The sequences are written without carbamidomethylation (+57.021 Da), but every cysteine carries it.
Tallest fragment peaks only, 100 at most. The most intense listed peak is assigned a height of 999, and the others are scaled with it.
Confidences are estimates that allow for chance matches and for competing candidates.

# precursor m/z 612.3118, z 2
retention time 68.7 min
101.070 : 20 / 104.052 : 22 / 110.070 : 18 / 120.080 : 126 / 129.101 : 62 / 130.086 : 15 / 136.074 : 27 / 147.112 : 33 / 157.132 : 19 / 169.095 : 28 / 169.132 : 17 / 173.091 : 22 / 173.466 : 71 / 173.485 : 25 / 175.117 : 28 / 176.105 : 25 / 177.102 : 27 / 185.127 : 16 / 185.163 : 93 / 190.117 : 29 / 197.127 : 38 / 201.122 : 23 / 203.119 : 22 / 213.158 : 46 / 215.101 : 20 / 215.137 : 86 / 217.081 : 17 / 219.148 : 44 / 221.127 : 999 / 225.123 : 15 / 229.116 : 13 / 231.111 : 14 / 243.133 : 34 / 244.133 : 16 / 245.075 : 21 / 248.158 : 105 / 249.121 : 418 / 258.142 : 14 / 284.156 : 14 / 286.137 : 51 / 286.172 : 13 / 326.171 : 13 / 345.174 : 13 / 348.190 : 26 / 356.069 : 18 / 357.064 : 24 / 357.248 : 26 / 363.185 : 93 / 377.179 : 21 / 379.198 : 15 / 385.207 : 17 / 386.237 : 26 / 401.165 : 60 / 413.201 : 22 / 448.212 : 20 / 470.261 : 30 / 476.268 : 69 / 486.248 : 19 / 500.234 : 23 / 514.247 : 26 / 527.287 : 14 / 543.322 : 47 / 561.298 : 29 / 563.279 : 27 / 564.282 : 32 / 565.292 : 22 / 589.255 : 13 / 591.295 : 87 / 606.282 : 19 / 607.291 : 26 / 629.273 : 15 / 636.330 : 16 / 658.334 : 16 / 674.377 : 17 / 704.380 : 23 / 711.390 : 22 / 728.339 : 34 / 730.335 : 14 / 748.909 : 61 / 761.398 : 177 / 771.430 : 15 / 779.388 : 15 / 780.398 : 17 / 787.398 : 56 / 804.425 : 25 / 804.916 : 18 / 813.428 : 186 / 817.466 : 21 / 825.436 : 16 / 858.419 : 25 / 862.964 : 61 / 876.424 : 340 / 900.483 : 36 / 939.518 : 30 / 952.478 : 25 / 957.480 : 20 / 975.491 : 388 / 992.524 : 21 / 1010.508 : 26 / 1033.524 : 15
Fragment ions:
147.112: y1 +K
248.158: y2 +T
363.185: y3 +D
476.268: y4 +I
591.295: y5 +D
704.380: y6 +L
761.398: y7 +G
876.424: y8 +D
975.491: y9 +V
249.121: b2 +TF
348.190: b3 +V
129.101: y1-H2O
130.086: y1-NH3
345.174: y3-H2O
858.419: y8-H2O
957.480: y9-H2O
231.111: b2-H2O
730.335: b7-H2O
221.127: a2
201.122: internal LD-CO
215.101: internal VD
217.081: internal DT
229.116: internal LD
286.137: internal DGL
385.207: internal VDGL
401.165: internal DGLD
120.080: imm F
Plausible peptides:
- TFVDGLDIDTK | secure
Modifications: none; Theoretical neutral mass: 1222.6081 Da; Bond coverage: 9 of 10; From protein: Collagen alpha-6(VI) chain (H4Q32_017381, A0ABQ8LZM1); Precursor neutral mass: 1222.609 Da; Order taken from the database: T1-F2

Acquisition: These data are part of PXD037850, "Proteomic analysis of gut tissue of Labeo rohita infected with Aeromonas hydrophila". Organism of origin: Labeo rohita. SDS lysis, FASP trypsin digestion, C18 tip cleanup; 1 ug peptides on Easy-nLC 1200 with Orbitrap Fusion, 120 min gradient, DDA, label-free quantification. The sample: material: intestine tissue; treatment: vehicle (PBS injection); time: 48 hours post infection. The proteins had been digested by trypsin. The instrument in this experiment was Orbitrap Fusion; ions were fragmented by HCD.